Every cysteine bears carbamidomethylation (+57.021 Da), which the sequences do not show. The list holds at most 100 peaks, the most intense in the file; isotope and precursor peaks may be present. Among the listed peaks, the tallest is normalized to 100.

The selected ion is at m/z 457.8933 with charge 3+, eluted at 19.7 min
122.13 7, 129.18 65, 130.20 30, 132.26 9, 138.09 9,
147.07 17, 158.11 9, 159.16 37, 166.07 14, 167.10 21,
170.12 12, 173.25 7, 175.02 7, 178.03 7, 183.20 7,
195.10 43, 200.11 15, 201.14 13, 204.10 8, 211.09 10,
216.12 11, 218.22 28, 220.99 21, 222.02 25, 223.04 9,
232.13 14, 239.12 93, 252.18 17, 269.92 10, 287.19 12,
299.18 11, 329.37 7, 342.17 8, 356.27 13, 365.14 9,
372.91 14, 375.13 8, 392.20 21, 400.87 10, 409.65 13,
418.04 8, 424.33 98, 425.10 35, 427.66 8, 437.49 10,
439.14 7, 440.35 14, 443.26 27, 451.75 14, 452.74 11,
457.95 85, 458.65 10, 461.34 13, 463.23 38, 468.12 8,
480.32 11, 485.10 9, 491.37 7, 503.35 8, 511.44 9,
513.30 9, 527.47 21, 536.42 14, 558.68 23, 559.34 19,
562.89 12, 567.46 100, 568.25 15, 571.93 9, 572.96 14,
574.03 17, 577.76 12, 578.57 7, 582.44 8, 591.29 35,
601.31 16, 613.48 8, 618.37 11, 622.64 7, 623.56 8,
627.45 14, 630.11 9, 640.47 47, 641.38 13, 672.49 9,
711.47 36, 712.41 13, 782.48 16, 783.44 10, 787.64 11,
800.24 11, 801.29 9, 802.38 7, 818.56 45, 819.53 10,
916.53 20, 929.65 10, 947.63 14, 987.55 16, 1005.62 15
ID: THWESLDREAK (99%)
Modified residues: none; Molecular formula: C59H90N18O20; Calculated mass: 1370.6579 Da; Intensity explained: 31%; Bond coverage: 9 of 10; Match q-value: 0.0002; Observed mass: 1370.658 Da; Residues the ladder does not order: S5-L6
Explained peaks:
- 567.46: y9^2+
- 424.33: y10^3+
- 239.12: b2
- 129.18: y1-H2O
- 818.56: y7
- 159.16: Imm-W
- 218.22: y2
- 147.07: y1
- 947.63: y8
- 577.76: b9^2+
- 618.37: y5
- 211.09: a2
- 819.53: y7 isotope
- 513.30: b8^2+
- 503.35: y4
- 613.48: b10^2+

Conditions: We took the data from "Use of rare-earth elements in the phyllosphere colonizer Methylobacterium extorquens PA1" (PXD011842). Taxon: Methylorubrum extorquens PA1. The sample: strain: PA1; material: bacterial cells. Protease: trypsin. Setup: Orbitrap Fusion, HCD. MS2 resolution: low (0.5 m/z tolerance).